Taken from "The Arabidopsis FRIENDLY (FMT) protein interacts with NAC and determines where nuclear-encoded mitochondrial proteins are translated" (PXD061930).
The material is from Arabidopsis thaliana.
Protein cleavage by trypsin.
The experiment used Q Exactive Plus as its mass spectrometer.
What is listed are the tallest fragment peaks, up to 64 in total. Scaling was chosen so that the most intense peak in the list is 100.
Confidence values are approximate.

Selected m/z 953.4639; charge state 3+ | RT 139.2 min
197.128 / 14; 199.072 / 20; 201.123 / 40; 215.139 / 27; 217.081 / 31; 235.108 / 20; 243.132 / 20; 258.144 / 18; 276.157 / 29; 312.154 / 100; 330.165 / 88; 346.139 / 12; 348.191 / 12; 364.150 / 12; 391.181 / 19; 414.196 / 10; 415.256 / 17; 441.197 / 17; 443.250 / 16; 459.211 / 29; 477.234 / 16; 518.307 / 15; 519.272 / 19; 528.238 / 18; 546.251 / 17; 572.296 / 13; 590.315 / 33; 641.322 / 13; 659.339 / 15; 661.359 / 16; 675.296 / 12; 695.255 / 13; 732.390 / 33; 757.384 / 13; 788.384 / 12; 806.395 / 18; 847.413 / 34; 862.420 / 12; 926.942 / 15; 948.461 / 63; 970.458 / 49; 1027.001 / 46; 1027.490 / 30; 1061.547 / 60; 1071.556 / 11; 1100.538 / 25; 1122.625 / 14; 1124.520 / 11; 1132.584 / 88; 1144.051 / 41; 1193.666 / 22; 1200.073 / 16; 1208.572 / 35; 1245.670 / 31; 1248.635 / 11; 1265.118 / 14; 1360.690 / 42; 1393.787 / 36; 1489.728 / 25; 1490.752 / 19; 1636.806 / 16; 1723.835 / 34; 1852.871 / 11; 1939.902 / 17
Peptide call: LSEIESFLSESFEDIALTDAAAKDEK
Confidence in the match: 0.99
PTMs: none; Formula: C125H196N28O48; Precursor mass error: -2.0 ppm; Explained intensity: 80%; Bonds covered: 22 of 25; Neutral mass: 2857.370 Da; Order not fixed by the main ion series: L1-S2, E25-K26
Labelled peaks: 197.128 int LT-H2O, 199.072 int SE-H2O, 201.123 b(2), 215.139 int LT, 217.081 int SE, 235.108 int SF, 243.132 int EI, 258.144 y(2)-H2O, 276.157 y(2), 312.154 b(3)-H2O, 330.165 b(3), 346.139 int ESF-H2O, 348.191 int SFL, 364.150 int ESF, 391.181 y(3), 415.256 a(4), 443.250 b(4), 459.211 int SEIE, 477.234 int IESF, 519.272 y(4), 572.296 b(5), 590.315 y(5), 732.390 y(7), 788.384 b(7)-H2O, 806.395 b(7), 847.413 y(8), 862.420 y(16)++, 926.942 y(17)++, 948.461 y(9), 970.458 y(18)++, 1027.001 y(19)++, 1061.547 y(10), 1100.538 y(20)++, 1132.584 y(11), 1144.051 y(21)++, 1208.572 y(22)++, 1245.670 y(12), 1265.118 y(23)++, 1360.690 y(13), 1489.728 y(14), 1636.806 y(15), 1723.835 y(16), 1852.871 y(17), 1939.902 y(18)
Looks chimeric with: EAVNVSLANLLTYPFVR/2 at m/z 953.53, with 414.196 b(4), 518.307 y(4), 1122.625 y(9), 1193.666 y(10), 1393.787 y(12)